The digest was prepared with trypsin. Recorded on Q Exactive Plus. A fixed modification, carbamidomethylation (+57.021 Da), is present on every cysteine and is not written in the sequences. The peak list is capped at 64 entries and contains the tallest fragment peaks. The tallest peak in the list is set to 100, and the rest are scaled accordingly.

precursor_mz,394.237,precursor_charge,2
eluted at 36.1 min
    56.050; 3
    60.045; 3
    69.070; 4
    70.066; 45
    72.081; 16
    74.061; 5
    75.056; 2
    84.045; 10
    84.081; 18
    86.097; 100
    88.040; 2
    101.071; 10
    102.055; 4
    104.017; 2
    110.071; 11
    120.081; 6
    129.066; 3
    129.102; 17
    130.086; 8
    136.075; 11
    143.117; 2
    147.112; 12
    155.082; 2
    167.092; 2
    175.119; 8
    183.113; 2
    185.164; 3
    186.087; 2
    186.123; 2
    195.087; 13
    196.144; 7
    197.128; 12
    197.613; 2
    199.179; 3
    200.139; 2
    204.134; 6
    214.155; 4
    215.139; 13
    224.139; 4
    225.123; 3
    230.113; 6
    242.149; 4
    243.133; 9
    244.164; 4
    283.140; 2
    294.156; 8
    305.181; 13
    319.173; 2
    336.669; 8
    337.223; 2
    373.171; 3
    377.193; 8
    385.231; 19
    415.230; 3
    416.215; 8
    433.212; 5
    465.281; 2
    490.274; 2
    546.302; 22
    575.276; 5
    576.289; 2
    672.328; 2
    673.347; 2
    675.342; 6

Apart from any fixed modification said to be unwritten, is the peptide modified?
No, nothing to report.

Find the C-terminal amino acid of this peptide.
It is lysine (K).

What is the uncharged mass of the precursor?
Neutral mass: 786.459 Da; formula: (m/z − 1.00728) × 2.

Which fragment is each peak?
  74.061 imm T
  84.045 imm Q-NH3
  84.081 imm K-NH3
  86.097 imm L/I
  101.071 a1
  129.102 y1-H2O
  130.086 y1-NH3
  147.112 y1
  186.123 y2-H2O
  204.134 y2
  214.155 a2
  224.139 b2-H2O
  225.123 b2-NH3
  242.149 b2
  305.181 y3
  337.223 b3-H2O
  385.231 p-H2O^2+
  415.230 y4-H2O
  416.215 y4-NH3
  465.281 b4-H2O

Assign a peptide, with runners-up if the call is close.
1. QLLQTGK, highly likely
Looks chimeric with: LELNSGR/2 at m/z 394.72, with y1 175.119, b2 243.133, y3 319.173, y4 433.212, y5 546.302, y6 675.342